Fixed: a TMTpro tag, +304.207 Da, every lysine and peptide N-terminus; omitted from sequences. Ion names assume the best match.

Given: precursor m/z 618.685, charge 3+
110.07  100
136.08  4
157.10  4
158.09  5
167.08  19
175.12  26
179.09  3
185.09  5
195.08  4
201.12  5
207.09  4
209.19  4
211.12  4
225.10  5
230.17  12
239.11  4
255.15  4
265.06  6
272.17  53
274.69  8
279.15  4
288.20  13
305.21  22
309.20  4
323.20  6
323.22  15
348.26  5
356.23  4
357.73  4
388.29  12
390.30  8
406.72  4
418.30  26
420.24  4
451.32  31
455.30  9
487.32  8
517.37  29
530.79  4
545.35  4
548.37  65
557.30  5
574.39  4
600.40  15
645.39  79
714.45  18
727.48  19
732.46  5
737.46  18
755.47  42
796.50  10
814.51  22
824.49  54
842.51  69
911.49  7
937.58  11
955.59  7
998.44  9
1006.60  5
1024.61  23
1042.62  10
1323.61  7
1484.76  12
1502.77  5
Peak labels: y1 = 451.32; y2 = 548.37; y2++ = 274.69; y4++ = 406.72; b1 = 418.30; b2 = 517.37; b4 = 755.47; b5 = 842.51; b6 = 955.59; b7 = 1042.62; y3-H3PO4++ = 309.20; y4-H3PO4 = 714.45; y4-H3PO4++ = 357.73; b3-H2O = 600.40; b4-H2O = 737.46; b5-H2O = 824.49; b6-H2O = 937.58; b7-H2O = 1024.61; a1 = 390.30; a4 = 727.48; a5 = 814.51; internal SP-CO = 157.10; internal SP-H2O = 167.08; internal SP = 185.09; internal VT = 201.12; internal HS-H2O = 207.09; internal TH-CO = 211.12; internal HS = 225.10; internal TH = 239.11; internal PS[+79.9663] = 265.06; immonium H = 110.07; cleaved tag = 305.21
Suggested sequence: IVTHSLSPS[+79.9663]PK
How sure: 99%
Modifications: phosphorylation on S9; Elemental formula: C68[13C]14H139N16[15N]4O25P; Calculated monoisotopic mass: 1853.0309 Da; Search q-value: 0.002; Protein: Muscular LMNA-interacting protein (MLIP, Q5VWP3); Residues: 368-378; Measured neutral mass: 1853.033 Da; Residues the ladder does not order: T3-H4, P8-S9

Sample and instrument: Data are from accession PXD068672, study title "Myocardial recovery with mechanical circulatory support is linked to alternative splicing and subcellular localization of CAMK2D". Species: Homo sapiens. Sample conditions: material: left ventricular myocardium. For digestion, trypsin was used. Mass spectrometer used: Q Exactive HF-X. The peak lists were processed by MaxQuant, which moves fragments of known charge to their 1+ m/z.